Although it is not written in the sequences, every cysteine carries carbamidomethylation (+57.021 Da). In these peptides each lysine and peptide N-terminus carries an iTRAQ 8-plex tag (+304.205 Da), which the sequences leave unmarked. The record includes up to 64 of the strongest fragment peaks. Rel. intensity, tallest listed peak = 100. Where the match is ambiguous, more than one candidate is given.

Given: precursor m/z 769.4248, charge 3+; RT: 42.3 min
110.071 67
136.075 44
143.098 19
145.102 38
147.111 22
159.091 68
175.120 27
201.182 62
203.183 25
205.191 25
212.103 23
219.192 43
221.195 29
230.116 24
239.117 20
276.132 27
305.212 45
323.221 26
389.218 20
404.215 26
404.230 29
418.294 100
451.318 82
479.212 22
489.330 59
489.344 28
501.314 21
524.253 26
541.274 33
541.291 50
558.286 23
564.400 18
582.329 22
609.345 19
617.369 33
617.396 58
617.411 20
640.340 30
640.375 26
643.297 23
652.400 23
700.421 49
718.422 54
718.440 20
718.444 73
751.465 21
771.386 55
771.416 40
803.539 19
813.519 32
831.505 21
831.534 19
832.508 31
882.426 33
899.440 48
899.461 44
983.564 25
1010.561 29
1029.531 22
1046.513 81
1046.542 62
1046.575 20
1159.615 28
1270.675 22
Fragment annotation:
110.071 → immonium H
175.120 → y1
305.212 → cleaved tag
389.218 → int QLF
404.230 → y3
418.294 → b1
489.330 → b2
524.253 → y4-17
541.291 → y4
617.396 → b3
640.340 → y5
700.421 → b4-18
718.440 → b4
771.386 → y6
813.519 → b5-18
831.534 → b5
882.426 → y7-17
899.461 → y7
1046.513 → y8
1159.615 → y9
ID: LAQTLSTQLFQMVHTQR - 0.99
Modifications: only the fixed ones
Chemical formula: C94[13C]7H168N29[15N]O29S
Calculated mass: 2305.2519 Da
Precursor mass error: +0.3 ppm
Explained intensity: 38%
Taxon: Felis catus
Residues whose order the peaks leave open: S6-Q8, T15-Q16

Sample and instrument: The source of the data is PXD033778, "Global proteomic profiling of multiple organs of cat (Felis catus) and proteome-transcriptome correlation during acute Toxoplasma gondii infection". The sample material stems from Felis catus. Experimental condition: time: 7 days post-infection. Cleaved with trypsin. The measurements were made on TripleTOF 5600.